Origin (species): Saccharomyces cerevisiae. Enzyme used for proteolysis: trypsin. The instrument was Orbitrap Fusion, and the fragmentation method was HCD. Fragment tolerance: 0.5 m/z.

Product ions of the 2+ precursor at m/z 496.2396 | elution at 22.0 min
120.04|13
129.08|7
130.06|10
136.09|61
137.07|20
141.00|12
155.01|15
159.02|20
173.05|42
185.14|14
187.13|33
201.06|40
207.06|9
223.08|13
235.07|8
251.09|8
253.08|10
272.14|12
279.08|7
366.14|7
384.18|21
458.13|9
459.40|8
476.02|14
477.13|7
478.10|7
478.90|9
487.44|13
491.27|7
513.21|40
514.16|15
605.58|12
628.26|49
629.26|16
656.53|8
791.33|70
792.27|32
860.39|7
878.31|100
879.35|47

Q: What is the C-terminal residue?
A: Arginine (R).

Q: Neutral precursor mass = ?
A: 990.465 Da, the result of (m/z minus 1.00728) times 2.

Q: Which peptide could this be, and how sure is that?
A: ISYDEAQR[Label:13C(6)15N(4)] (prob. 99%)

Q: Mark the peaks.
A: 185.14 is y1, 384.18 is y3, 513.21 is y4, 628.26 is y5, 791.33 is y6, 878.31 is y7, 201.06 is b2, 366.14 is y3-H2O, 860.39 is y7-H2O, 173.05 is a2, 487.44 is precursor-H2O 2+, 136.09 is immonium Y, 514.16 is y4 13C, 629.26 is y5 13C, 792.27 is y6 13C, 879.35 is y7 13C

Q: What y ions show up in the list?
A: y1, y3, y4, y5, y6 and y7.

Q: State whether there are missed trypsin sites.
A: No missed cleavages.

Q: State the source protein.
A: Eisosome protein SEG1 (SEG1, Q04279), residues 144 to 151.

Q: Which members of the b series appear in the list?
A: b2.